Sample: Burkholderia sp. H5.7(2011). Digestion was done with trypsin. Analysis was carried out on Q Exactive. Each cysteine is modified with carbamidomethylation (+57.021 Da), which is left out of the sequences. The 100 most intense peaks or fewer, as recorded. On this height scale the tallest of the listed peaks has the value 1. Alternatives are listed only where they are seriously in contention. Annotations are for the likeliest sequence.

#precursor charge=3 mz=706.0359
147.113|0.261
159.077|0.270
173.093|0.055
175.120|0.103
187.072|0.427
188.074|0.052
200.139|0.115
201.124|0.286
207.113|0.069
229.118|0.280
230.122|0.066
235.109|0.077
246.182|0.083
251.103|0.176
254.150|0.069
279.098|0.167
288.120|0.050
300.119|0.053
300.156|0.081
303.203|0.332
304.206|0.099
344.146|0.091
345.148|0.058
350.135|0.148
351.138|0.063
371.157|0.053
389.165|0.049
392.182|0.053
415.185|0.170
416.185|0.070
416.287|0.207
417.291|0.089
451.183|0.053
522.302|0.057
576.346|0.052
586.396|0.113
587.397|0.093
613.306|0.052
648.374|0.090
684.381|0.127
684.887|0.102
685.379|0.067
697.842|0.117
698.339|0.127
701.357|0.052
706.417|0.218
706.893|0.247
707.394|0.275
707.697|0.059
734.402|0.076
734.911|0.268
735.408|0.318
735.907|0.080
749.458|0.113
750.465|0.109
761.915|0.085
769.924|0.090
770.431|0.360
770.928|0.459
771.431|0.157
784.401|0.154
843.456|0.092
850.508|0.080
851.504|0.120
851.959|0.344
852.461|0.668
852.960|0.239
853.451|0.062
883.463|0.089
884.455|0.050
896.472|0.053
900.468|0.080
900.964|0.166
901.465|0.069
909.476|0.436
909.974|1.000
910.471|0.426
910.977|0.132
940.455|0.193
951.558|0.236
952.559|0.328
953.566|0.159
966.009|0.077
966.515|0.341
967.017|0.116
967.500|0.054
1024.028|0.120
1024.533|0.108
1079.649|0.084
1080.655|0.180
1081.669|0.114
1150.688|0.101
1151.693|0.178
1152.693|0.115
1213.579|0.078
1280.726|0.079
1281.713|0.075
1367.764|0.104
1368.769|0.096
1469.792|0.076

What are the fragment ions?
y1+ +K at 147.113, y2+ +V at 246.182, y3+ +G at 303.203, y4+ +I at 416.287, y6+ +GI at 586.396, y7+ +Y at 749.458, y8+ +T at 850.508, y9+ +T at 951.558, y10+ +K at 1079.649, y11+ +A at 1150.688, y14++ +TSE at 734.402, y15++ +A at 769.924, b2+ +AD at 187.072, b3+ +I at 300.156, b4+ +D at 415.185, y17-NH3++ at 900.468, a2+ at 159.077, internal-SEA at 288.120, internal-DID at 344.146, internal-DYA at 350.135, internal-ATSE at 389.165, internal-IDY at 392.182, internal-DYAT at 451.183, b2+ isotope at 188.074, y3+ isotope at 304.206, internal-DYA isotope at 351.138, b4+ isotope at 416.185, y4+ isotope at 417.291, y7+ isotope at 750.465, y17-NH3++ isotope at 900.964, y17-NH3++ 2nd isotope at 901.465

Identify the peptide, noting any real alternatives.
ADIDYATSEAKTTYGIIGVK
Conf.: confident

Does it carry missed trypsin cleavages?
The missed-cleavage count is 1, with no cut after K11.

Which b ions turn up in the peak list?
b2, b3 and b4.

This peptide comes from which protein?
Small ribosomal subunit protein uS3 (rpsC, A0A081V0Y0, Burkholderia cepacia), residues 180 to 199 (shared; other genes: 1).

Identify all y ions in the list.
y1, y2, y3, y4, y6, y7, y8, y9, y10, y11, y14 and y15.